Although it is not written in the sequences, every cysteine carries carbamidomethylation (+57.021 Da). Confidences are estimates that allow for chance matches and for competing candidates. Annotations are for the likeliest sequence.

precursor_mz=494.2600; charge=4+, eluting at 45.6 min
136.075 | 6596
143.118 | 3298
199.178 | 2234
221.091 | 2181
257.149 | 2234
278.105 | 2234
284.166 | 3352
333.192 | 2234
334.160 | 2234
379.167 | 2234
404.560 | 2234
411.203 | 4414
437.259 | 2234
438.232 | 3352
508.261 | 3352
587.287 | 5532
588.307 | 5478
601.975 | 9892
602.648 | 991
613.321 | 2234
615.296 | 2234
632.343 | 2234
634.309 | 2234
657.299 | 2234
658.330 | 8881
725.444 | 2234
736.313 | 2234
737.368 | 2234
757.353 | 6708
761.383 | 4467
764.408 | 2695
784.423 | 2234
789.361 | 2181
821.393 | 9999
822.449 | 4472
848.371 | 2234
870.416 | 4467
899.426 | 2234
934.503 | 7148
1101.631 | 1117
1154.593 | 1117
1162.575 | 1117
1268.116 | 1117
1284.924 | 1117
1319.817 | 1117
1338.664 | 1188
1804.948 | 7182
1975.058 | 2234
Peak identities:
- y7, 821.393
- y16^3+, 601.975
- y6, 658.330
- Y immonium, 136.075
- y5, 587.287
- y7^2+, 411.203
- y2, 284.166
- a2, 143.118
- b8, 764.408
- y12, 1338.664
Top candidate: GLVHTQAGYLLYAAMTHK
Estimated probability: 90%
Molecular formula: C90H140N24O24S; Bond coverage: 7 of 17; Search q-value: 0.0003; Order not fixed by the main ion series: G1-L2, V3-Q6, A7-G8, Y9-L11, A14-T16, H17-K18

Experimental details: Enzymatic digestion was performed using trypsin.